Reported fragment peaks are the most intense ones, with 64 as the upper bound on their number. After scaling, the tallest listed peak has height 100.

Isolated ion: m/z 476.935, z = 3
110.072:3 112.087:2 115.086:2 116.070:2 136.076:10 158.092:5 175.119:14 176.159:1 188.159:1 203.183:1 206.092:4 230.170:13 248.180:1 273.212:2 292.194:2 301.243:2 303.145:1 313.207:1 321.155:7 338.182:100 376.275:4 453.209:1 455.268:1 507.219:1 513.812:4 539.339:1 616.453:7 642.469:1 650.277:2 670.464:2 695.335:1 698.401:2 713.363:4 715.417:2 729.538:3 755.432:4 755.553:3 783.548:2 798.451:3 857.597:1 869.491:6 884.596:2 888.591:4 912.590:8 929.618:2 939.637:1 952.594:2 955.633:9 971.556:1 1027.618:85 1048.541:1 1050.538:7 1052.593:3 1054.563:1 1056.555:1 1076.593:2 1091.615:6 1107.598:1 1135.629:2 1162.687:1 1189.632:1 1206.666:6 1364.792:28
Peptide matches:
1. (tmt)-M(ox)K(tmt)IEDYR: almost certain, 99%
PTMs: a TMT 6/10/11-plex tag on the N-terminus, oxidation on M1 and a TMT 6/10/11-plex tag on K2 | Theoretical neutral mass: 1427.7848 Da | Share of listed intensity explained: 65% | Bonds covered: 5 of 6 | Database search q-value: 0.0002 | Order not shown by the fragments: I3-E4
Fragment annotation: R-NH3 immonium = 112.087, Y immonium = 136.076, y1-NH3 = 158.092, y1 = 175.119, whole tag = 230.170, y2-NH3 = 321.155, y2 = 338.182, y3 = 453.209, b2-CH4SO = 670.464, y5 = 695.335, internal-K(tmt)IED = 715.417, b3-CH4SO = 783.548, b4-CH4SO = 912.590, b5-CH4SO = 1027.618, y6 = 1052.593, b5 = 1091.615

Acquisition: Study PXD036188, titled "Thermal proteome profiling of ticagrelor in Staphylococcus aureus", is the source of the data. In terms of species, the sample is from Staphylococcus aureus. The sample: tmt mix: ticagrelor doses and temperatures (2D thermal proteome profiling). The protein sample was treated with trypsin for digestion. Spectrometer: Q Exactive.